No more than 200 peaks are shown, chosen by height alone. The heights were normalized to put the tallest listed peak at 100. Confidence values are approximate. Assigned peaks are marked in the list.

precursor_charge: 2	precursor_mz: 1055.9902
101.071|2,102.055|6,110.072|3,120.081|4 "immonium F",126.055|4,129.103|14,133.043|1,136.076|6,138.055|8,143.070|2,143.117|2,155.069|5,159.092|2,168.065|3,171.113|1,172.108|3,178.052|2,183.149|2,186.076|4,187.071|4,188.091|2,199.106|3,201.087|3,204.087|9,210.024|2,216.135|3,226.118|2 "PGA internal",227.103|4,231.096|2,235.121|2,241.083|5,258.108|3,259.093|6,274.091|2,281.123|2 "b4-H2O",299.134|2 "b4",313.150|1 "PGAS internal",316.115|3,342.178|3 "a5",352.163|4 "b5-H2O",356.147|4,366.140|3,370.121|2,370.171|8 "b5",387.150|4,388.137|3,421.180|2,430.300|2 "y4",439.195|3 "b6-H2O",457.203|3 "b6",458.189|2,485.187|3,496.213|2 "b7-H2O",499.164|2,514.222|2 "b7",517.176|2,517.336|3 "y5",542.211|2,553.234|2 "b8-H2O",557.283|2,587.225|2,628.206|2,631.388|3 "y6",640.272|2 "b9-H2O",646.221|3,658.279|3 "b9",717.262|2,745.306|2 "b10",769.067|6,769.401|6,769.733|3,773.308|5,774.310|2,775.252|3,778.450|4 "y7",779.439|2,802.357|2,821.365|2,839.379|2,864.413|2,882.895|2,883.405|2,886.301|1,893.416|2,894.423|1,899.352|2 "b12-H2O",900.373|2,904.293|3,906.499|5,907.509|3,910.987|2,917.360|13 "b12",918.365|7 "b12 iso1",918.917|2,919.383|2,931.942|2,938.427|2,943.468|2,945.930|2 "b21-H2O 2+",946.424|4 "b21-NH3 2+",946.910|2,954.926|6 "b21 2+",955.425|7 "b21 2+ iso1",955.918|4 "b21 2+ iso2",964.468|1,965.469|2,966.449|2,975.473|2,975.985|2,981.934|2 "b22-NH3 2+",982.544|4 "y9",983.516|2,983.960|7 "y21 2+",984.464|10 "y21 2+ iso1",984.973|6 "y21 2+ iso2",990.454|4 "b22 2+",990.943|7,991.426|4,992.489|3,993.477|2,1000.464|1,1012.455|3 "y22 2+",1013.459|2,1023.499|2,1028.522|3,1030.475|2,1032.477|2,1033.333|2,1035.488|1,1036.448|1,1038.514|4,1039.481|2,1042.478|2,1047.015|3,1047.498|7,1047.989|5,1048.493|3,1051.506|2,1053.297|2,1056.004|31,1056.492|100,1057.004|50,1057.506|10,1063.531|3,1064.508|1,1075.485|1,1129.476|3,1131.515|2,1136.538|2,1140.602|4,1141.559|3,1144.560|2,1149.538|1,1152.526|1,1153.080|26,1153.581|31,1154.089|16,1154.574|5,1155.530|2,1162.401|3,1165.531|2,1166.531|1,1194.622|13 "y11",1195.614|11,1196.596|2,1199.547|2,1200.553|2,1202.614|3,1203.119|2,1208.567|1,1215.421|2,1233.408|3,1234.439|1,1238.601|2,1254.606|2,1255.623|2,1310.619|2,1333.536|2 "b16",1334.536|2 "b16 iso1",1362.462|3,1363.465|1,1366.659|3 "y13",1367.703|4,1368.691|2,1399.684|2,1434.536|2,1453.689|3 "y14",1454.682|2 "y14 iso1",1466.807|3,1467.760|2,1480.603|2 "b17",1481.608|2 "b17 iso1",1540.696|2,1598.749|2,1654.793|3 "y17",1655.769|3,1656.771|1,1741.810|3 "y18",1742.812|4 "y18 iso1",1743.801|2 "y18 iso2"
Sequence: SGPGASGGSSGDPDGFFNSKVAL 0.99
Modifications: none
Formula: C90H135N25O34
Error: +2.6 ppm
Share of listed intensity explained: 21%
From protein: Ephrin-B1 (EFNB1, P98172)
Species: Homo sapiens
Precursor neutral mass: 2109.966 Da
Stretches of unproven order: P3-G4, G8-S9, G11-D12, P13-D14, G15-F16, K20-V21

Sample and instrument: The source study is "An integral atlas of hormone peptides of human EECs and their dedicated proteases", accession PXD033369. The material is from Homo sapiens. Recorded for this sample: genotype: wild type. Protease digestion: not performed. Instrument | Orbitrap Exploris 480.